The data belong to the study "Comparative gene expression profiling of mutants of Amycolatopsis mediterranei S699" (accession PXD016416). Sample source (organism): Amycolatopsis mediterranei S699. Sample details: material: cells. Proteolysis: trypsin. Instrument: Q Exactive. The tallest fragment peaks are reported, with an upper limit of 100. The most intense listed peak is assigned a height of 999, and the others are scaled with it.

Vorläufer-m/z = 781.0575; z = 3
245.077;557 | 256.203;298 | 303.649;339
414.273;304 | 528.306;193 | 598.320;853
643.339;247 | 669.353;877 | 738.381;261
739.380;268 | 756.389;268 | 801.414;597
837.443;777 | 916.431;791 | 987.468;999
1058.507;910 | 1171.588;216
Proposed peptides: {"(cam)-LLDQAASVADELAADSADNPAVK": "60%", "LLD(cam)QAASVADELAADSADNPAVK": "10%"}
Marked peaks, taking the likeliest candidate:
y4+ 414.273
y5+ 528.306
y6+ 643.339
y8+ 801.414
y9+ 916.431
y10+ 987.468
y11+ 1058.507
y12+ 1171.588
b5+ 598.320
b6+ 669.353
b7+ 756.389
b7-H2O+ 738.381
b8-H2O+ 837.443
a2+ 256.203
internal-DE 245.077